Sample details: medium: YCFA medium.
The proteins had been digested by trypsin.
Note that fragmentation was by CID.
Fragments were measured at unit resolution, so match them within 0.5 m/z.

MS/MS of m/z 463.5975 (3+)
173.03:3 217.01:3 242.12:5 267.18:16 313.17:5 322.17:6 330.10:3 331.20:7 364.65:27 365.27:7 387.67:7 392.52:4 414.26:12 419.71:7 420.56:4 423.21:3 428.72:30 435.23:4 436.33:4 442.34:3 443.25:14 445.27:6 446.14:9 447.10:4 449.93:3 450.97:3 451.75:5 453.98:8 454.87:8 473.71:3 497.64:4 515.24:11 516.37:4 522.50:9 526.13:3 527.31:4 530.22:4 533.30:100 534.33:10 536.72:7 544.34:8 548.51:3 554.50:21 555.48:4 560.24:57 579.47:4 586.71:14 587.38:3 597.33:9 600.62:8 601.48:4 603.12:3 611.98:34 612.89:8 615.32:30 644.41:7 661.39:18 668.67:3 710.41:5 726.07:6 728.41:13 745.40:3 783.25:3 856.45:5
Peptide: SELLTALQPAFAK, probability 0.99
Modifications: none
Formula: C64H105N15O19
Calculated monoisotopic mass: 1387.7711 Da
Error: -0.3 ppm
Share of listed intensity explained: 52%
Bond coverage: 9 of 12
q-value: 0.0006
From protein: Membrane protease subunit, stomatin/prohibitin family, contains C-terminal Zn-ribbon domain (SAMN02745229_00391, A0A1M5ST47)
Species: Butyrivibrio fibrisolvens
Stretches of unproven order: S1-E2, F11-K13
Identified fragments: 365.27 -> y3; 436.33 -> y4; 533.30 -> y5; 267.18 -> y5²⁺; 661.39 -> y6; 331.20 -> y6²⁺; 423.21 -> y8²⁺; 217.01 -> b2; 330.10 -> b3; 443.25 -> b4; 544.34 -> b5; 615.32 -> b6; 728.41 -> b7; 364.65 -> b7²⁺; 856.45 -> b8; 428.72 -> b8²⁺; 515.24 -> y5-H2O; 597.33 -> b6-H2O; 710.41 -> b7-H2O; 586.71 -> y11²⁺ or b11²⁺; 516.37 -> y5-H2O iso1; 534.33 -> y5 iso1